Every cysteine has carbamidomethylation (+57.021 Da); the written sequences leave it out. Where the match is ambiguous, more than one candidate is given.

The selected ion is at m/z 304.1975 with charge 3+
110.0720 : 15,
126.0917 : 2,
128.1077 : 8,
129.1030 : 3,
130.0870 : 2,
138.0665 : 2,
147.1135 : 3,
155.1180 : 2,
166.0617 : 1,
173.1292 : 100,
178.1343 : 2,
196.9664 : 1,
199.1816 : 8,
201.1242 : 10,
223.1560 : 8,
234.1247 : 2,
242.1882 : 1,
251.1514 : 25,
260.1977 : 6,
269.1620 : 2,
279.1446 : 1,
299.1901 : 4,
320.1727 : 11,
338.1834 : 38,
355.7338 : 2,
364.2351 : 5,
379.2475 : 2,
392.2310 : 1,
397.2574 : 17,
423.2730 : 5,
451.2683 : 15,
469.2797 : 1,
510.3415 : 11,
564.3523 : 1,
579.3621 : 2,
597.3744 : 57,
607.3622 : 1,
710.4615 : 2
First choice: SLISLHLK
Confidence in the match: very high
PTMs: none; Molecular formula: C42H75N11O11; Monoisotopic mass: 909.5648 Da; From protein: Leucine-rich repeat and immunoglobulin-like domain-containing nogo receptor-interacting protein 2 (LINGO2, Q7L985); Position in protein: 202-209; Species: Homo sapiens; Residues the ladder does not order: S1-L2
Marked peaks:
- imm. H, 110.0720
- y1-H2O, 129.1030
- y1-NH3, 130.0870
- y1, 147.1135
- a2, 173.1292
- b2, 201.1242
- internal LH-CO, 223.1560
- y2-H2O, 242.1882
- internal LH, 251.1514
- y2, 260.1977
- y5(2+), 299.1901
- internal SLH-H2O, 320.1727
- internal SLH, 338.1834
- y6(2+), 355.7338
- internal LHL, 364.2351
- y3-H2O, 379.2475
- y3, 397.2574
- internal ISLH, 451.2683
- y4, 510.3415
- y5-H2O, 579.3621
- y5, 597.3744
- y6, 710.4615

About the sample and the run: The specimen is from Homo sapiens. The protein sample was treated with trypsin for digestion. Fragmentation was carried out by HCD.